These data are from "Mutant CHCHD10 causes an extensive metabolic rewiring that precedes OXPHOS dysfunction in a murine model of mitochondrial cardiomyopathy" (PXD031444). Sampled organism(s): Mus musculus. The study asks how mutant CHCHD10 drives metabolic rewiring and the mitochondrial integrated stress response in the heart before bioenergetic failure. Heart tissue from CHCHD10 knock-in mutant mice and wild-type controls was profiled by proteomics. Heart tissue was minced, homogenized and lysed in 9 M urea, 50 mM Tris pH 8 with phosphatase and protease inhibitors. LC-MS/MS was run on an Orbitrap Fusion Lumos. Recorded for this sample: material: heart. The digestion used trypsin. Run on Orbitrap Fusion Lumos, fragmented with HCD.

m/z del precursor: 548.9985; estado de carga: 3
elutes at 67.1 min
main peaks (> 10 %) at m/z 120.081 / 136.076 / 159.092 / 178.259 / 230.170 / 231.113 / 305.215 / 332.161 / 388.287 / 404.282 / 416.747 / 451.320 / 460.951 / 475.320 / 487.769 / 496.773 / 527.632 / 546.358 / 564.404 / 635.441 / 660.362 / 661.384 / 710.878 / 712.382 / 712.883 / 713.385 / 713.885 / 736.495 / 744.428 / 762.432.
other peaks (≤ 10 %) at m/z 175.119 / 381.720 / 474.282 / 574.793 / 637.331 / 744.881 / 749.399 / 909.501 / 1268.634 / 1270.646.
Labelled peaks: 120.081: Imm-F | 305.215: cleaved tag | 404.282: b1 | 451.320: y1 | 475.320: b2 | 546.358: b3 | 564.404: y2 | 635.441: y3 | 661.384: b4 | 736.495: y4 | 744.428: b5-H2O | 762.432: b5 | 909.501: b6
Best candidate: [TMTpro]-VAADTFTALK[TMTpro]
Assignment confidence: very high, 99%
Lower-ranked matches: none
Monoisotopic mass: 1643.9744 Da
Error: -0.4 ppm
Matched intensity: 53%
Cleavages seen: 9 of 9
Measured neutral mass: 1643.974 Da